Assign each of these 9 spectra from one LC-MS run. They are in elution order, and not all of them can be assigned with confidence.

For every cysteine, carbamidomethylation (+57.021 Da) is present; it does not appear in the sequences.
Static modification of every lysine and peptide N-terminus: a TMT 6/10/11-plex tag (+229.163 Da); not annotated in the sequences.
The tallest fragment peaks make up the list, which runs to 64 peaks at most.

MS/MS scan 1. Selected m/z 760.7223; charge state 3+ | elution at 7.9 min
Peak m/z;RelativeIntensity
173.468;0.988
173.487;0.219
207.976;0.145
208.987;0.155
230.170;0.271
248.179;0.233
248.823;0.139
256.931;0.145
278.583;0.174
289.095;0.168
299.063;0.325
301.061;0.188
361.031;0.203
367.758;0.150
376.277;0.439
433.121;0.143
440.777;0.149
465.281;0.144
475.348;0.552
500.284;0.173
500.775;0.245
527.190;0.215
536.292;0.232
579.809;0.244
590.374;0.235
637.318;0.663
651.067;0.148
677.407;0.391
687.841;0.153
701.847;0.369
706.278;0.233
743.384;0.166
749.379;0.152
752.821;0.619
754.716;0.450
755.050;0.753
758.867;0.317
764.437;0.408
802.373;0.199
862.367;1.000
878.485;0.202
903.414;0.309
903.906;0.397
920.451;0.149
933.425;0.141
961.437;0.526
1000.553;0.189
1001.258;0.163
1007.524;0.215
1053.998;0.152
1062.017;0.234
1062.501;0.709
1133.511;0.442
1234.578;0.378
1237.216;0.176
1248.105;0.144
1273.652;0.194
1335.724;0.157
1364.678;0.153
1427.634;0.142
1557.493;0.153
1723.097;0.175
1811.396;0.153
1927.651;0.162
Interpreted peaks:
376.277: y1 +K
475.348: y2 +V
590.374: y3 +D
677.407: y4 +S
764.437: y5 +S
878.485: y6 +N
1007.524: y7 +E
1000.553: b8
500.775: b8(2+)
536.292: b9(2+) +A
579.809: b10(2+) +S
1273.652: b11 +D
637.318: b11(2+)
701.847: b12(2+) +E
758.867: b13(2+) +N
802.373: b14(2+) +S
903.414: b16(2+) +SD
754.716: precursor-H2O(3+)
755.050: precursor-NH3(3+)
230.170: tag ion
Putative peptide: RSPTASGNASDENSSDVK
Match confidence: 0.99
Modified residues: only the fixed ones | Protein's organism: Chlamydomonas reinhardtii | Stretches of unproven order: R1-N8

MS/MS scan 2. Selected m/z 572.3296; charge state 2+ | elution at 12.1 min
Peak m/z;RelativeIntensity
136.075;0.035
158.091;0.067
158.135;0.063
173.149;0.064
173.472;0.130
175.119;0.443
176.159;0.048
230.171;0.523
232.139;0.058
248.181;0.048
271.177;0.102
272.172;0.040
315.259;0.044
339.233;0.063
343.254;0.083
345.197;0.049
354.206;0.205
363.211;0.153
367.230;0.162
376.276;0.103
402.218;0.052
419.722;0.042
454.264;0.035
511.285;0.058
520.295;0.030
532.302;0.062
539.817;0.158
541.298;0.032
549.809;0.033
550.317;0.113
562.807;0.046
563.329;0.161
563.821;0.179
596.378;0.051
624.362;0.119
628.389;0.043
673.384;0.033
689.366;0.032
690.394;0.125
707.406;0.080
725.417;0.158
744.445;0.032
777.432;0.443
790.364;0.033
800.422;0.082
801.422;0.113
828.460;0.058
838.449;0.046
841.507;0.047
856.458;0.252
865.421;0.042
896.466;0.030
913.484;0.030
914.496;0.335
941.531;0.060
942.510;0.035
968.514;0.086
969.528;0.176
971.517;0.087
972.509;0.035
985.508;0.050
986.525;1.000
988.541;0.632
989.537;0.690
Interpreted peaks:
175.119: y1 +R
520.295: y4 +TML
690.394: y6 +GI
777.432: y7 +S
367.230: b1 +H
454.264: b2 +S
511.285: b3 +G
624.362: b4 +I
725.417: b5 +T
363.211: b5(2+)
856.458: b6 +M
969.528: b7 +L
158.091: y1-NH3
271.177: y2-NH3
402.218: y3-NH3
707.406: b5-H2O
354.206: b5-H2O(2+)
838.449: b6-H2O
419.722: b6-H2O(2+)
339.233: a1
596.378: a4
828.460: a6
563.329: precursor-H2O(2+)
563.821: precursor-NH3(2+)
230.171: tag ion
Putative peptide: HSGITMLR
Match confidence: 0.99
Modified residues: only the fixed ones | Protein's organism: Chlamydomonas reinhardtii | Stretches of unproven order: none

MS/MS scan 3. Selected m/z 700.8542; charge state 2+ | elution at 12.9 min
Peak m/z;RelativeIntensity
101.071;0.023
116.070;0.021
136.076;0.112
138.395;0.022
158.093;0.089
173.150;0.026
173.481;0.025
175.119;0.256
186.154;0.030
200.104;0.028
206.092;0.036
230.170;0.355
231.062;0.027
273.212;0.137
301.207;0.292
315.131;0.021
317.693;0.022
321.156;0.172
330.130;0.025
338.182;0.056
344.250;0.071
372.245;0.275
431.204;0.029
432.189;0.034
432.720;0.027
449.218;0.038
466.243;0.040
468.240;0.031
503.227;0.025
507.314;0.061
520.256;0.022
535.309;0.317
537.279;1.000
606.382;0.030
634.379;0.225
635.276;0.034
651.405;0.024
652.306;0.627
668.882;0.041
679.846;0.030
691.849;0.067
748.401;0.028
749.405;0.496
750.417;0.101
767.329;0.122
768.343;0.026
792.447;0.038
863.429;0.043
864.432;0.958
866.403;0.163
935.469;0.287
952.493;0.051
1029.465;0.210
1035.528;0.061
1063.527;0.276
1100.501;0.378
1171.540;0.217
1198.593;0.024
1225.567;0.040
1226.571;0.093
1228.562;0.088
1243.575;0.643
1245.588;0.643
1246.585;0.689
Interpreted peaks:
175.119: y1 +R
338.182: y2 +Y
466.243: y3 +Q
537.279: y4 +A
652.306: y5 +D
767.329: y6 +D
866.403: y7 +V
1029.465: y8 +Y
1100.501: y9 +A
301.207: b1 +A
372.245: b2 +A
535.309: b3 +Y
634.379: b4 +V
749.405: b5 +D
864.432: b6 +D
935.469: b7 +A
1063.527: b8 +Q
158.093: y1-NH3
321.156: y2-NH3
449.218: y3-NH3
520.256: y4-NH3
635.276: y5-NH3
273.212: a1
344.250: a2
507.314: a3
606.382: a4
1035.528: a8
691.849: precursor-H2O(2+)
200.104: int. AQ
231.062: int. DD
315.131: int. DAQ
330.130: int. VDD
101.071: immonium Q
136.076: immonium Y
230.170: tag ion
Putative peptide: AAYVDDAQYR
Match confidence: 0.99
Modified residues: only the fixed ones | Protein's organism: Chlamydomonas reinhardtii | Stretches of unproven order: none

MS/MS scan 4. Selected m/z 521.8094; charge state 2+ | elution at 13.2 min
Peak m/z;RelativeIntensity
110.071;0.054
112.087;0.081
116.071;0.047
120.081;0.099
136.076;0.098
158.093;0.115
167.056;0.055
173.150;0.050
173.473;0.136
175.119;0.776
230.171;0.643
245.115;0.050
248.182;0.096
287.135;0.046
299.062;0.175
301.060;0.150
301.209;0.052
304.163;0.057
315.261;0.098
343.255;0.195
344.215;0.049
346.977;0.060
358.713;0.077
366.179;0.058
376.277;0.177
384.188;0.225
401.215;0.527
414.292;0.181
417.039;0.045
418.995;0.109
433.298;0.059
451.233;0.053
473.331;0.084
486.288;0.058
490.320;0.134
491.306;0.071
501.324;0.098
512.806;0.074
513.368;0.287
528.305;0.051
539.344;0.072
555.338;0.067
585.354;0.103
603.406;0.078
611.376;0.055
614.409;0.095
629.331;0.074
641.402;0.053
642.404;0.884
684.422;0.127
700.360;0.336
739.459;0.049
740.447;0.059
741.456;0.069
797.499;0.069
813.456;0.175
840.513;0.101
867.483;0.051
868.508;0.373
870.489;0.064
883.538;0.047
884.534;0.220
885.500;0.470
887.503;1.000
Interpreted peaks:
175.119: y1 +R
304.163: y2 +E
401.215: y3 +P
629.331: y5 +VE
700.360: y6 +A
343.255: b1 +L
414.292: b2 +A
513.368: b3 +V
642.404: b4 +E
739.459: b5 +P
868.508: b6 +E
158.093: y1-NH3
287.135: y2-NH3
384.188: y3-NH3
315.261: a1
614.409: a4
512.806: precursor-H2O(2+)
112.087: immonium R-NH3
230.171: tag ion
Putative peptide: LAVEPER
Match confidence: 0.98
Modified residues: only the fixed ones | Protein's organism: Chlamydomonas reinhardtii | Stretches of unproven order: none

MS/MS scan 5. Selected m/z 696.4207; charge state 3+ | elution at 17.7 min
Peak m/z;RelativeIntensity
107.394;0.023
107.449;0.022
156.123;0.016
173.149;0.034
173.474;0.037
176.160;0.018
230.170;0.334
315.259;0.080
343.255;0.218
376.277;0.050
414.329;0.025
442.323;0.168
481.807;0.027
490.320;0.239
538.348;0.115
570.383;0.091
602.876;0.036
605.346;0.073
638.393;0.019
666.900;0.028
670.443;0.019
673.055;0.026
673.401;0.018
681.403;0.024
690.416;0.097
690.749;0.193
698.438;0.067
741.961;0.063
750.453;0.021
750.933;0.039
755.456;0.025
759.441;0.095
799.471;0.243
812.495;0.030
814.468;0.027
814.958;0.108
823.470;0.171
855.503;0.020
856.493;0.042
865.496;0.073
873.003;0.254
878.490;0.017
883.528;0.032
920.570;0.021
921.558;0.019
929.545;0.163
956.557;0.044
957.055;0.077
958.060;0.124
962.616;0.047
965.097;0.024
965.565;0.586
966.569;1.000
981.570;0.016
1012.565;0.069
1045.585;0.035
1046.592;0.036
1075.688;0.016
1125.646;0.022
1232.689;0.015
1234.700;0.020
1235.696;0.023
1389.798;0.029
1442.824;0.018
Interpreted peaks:
376.277: y1 +K
490.320: y2 +N
605.346: y3 +D
962.616: y4 +K
481.807: y4(2+)
1075.688: y5 +L
538.348: y5(2+)
602.876: y6(2+) +E
638.393: y7(2+) +A
666.900: y8(2+) +G
759.441: y10(2+) +QG
823.470: y11(2+) +Q
873.003: y12(2+) +V
343.255: b1 +L
442.323: b2 +V
570.383: b3 +Q
698.438: b4 +Q
755.456: b5 +G
883.528: b7 +GA
1012.565: b8 +E
1125.646: b9 +L
741.961: b10(2+) +K
799.471: b11(2+) +D
856.493: b12(2+) +N
750.933: y10-NH3(2+)
814.468: y11-H2O(2+)
814.958: y11-NH3(2+)
315.259: a1
414.329: a2
670.443: a4
690.416: precursor-H2O(3+)
690.749: precursor-NH3(3+)
230.170: tag ion
Putative peptide: LVQQGGAELKDNK
Match confidence: 0.99
Modified residues: only the fixed ones | Protein's organism: Chlamydomonas reinhardtii | Stretches of unproven order: none

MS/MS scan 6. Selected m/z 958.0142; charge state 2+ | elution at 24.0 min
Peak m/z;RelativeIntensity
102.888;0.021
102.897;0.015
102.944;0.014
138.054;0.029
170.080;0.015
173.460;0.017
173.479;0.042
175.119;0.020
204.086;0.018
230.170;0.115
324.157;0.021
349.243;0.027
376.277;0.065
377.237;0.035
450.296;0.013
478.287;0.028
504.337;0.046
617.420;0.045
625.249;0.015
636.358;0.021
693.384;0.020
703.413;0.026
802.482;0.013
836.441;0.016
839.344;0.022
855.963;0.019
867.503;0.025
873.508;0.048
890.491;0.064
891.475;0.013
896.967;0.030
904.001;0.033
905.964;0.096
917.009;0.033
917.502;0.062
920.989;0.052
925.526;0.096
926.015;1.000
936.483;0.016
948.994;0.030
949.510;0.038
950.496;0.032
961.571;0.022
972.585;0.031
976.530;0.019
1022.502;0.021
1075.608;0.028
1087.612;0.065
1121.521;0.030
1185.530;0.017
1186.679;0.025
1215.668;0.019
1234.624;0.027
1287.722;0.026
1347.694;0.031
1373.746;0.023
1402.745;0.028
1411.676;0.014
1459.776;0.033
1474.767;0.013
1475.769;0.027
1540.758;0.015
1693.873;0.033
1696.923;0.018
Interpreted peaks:
376.277: y1 +K
504.337: y2 +Q
617.420: y3 +L
961.571: y6 +CAL
1075.608: y7 +N
377.237: b1 +F
478.287: b2 +T
636.358: b4 +GT
693.384: b5 +G
1185.530: b9
1411.676: b11 +LL
1215.668: y9-CH4SO
1373.746: y11-CH4SO
1121.521: b9-CH4SO
1347.694: b11-CH4SO
349.243: a1
450.296: a2
926.015: precursor-CH4SO(2+)
949.510: precursor-NH3(2+)
230.170: tag ion
Putative peptide: FTGTGM(ox)NCALLQK
Match confidence: 0.99
Modified residues: oxidation on M6 | Protein's organism: Chlamydomonas reinhardtii | Stretches of unproven order: G3-T4, C8-A9

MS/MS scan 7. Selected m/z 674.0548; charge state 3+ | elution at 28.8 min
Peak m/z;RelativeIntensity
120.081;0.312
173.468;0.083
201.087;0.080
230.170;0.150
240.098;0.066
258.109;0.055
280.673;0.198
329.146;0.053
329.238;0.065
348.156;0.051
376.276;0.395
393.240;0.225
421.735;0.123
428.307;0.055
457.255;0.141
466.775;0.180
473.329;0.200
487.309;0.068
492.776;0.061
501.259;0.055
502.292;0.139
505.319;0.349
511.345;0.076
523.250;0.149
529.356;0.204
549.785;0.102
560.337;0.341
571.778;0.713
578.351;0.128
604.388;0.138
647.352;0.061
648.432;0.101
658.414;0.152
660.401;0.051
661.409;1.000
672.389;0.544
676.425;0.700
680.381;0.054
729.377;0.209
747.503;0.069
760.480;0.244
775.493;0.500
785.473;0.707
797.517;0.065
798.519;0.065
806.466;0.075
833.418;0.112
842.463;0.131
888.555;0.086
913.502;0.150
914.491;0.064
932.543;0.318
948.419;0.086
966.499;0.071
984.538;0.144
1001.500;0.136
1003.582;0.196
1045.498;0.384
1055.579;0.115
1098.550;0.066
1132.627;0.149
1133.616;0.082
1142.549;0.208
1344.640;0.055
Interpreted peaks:
376.276: y1 +K
505.319: y2 +E
604.388: y3 +V
661.409: y4 +G
760.480: y5 +V
329.238: b1 +V
487.309: b3 +AS
672.389: b5 +AN
785.473: b6 +I
932.543: b7 +F
1003.582: b8 +A
1132.627: b9 +E
329.146: int. AEQ
348.156: int. FAE
120.081: immonium F
230.170: tag ion
Putative peptide: VASANIFAEQVGVEK
Match confidence: 0.99
Modified residues: only the fixed ones | Stretches of unproven order: A2-S3, A4-N5

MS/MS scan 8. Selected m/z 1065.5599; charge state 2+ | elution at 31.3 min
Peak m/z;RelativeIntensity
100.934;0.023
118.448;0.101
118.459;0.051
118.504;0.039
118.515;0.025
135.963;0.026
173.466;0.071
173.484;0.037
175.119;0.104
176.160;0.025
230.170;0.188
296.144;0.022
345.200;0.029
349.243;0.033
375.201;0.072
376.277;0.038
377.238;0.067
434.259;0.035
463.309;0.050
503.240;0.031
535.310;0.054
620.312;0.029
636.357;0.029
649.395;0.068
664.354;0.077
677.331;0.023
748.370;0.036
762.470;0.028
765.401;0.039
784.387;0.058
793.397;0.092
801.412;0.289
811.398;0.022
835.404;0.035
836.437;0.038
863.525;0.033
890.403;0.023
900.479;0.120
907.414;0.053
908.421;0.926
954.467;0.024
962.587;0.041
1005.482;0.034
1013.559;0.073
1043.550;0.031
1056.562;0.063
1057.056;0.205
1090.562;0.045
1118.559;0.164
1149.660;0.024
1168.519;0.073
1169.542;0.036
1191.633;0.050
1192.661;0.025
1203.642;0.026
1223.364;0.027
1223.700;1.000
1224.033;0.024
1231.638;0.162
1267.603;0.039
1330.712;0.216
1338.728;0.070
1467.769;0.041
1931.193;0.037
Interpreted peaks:
376.277: y1 +K
463.309: y2 +S
649.395: y3 +W
762.470: y4 +L
863.525: y5 +T
962.587: y6 +V
345.200: b1 +D
620.312: b4 +SST
677.331: b5 +G
748.370: b6 +A
835.404: b7 +S
1168.519: b10 +FAD
1267.603: b11 +V
1056.562: precursor-H2O(2+)
1057.056: precursor-NH3(2+)
230.170: tag ion
Putative peptide: DSSTGASFADVTLWSK
Match confidence: 0.90
Modified residues: only the fixed ones | Protein's organism: Chlamydomonas reinhardtii | Stretches of unproven order: S2-T4, F8-D10

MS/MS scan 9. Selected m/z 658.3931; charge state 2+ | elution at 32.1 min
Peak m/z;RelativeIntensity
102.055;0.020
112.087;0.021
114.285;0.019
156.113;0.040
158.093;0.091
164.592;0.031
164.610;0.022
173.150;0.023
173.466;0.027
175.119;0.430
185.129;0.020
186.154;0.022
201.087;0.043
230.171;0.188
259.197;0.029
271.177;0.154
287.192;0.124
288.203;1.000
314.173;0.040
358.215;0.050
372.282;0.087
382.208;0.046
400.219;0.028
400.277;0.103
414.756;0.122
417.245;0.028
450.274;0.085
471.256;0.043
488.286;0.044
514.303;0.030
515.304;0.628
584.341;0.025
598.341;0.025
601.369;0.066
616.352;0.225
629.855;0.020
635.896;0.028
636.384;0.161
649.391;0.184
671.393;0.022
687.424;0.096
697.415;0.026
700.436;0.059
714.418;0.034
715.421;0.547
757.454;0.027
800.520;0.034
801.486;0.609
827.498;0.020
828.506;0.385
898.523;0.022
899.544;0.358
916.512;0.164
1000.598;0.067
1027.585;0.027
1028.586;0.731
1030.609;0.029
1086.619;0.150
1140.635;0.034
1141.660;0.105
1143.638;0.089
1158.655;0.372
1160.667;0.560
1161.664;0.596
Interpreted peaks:
175.119: y1 +R
288.203: y2 +L
488.286: y4 +EA
601.369: y5 +L
700.436: y6 +V
801.486: y7 +T
916.512: y8 +D
400.277: b2 +LG
515.304: b3 +D
616.352: b4 +T
715.421: b5 +V
828.506: b6 +L
1028.586: b8 +EA
1141.660: b9 +L
158.093: y1-NH3
271.177: y2-NH3
471.256: y4-NH3
584.341: y5-NH3
598.341: b4-H2O
697.415: b5-H2O
372.282: a2
687.424: a5
649.391: precursor-H2O(2+)
185.129: int. AL
201.087: int. EA
314.173: int. LEA
102.055: immonium E
112.087: immonium R-NH3
230.171: tag ion
Putative peptide: LGDTVLEALR
Match confidence: 0.40
Lower-ranked matches: LGDVTLAELR 0.30

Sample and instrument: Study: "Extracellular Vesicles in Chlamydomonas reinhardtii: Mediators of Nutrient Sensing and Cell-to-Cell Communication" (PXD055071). Source organism: Chlamydomonas reinhardtii. The study examines extracellular vesicles released by the green microalga Chlamydomonas reinhardtii at different growth stages and under nitrogen depletion. EV proteomes were compared across logarithmic growth, nitrogen depletion and plateau (stationary) stage cultures, each in triplicate. Sample conditions: material: extracellular vesicles from culture medium. Enzymatic digestion was performed using trypsin. How were the spectra acquired? On Orbitrap Fusion, using HCD.